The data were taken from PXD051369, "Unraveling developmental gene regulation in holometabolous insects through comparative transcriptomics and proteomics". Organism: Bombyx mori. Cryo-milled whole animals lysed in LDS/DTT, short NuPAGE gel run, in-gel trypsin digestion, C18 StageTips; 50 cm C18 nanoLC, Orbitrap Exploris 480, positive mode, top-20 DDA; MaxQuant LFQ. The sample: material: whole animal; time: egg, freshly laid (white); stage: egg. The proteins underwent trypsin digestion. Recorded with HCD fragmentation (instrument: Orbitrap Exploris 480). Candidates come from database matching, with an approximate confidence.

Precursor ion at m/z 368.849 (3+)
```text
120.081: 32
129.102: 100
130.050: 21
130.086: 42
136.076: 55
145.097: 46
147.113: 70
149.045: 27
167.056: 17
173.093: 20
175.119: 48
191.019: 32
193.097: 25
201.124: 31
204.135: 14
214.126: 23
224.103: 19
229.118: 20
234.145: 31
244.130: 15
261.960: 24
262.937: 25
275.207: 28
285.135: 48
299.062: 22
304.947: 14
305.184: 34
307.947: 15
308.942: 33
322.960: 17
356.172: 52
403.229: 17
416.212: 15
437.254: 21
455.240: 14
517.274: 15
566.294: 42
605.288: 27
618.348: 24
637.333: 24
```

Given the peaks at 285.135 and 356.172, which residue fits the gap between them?
Difference 71.037, in line with alanine (A) (residue mass 71.037).

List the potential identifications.
FHAVESEASK (confidence 99%)

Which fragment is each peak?
m/z 129.102: y1-H2O
m/z 147.113: y1
m/z 356.172: b3
m/z 285.135: b2
m/z 130.086: y1-NH3
m/z 305.184: y3
m/z 120.081: imm F
m/z 234.145: y2
m/z 416.212: y4-H2O
m/z 455.240: b4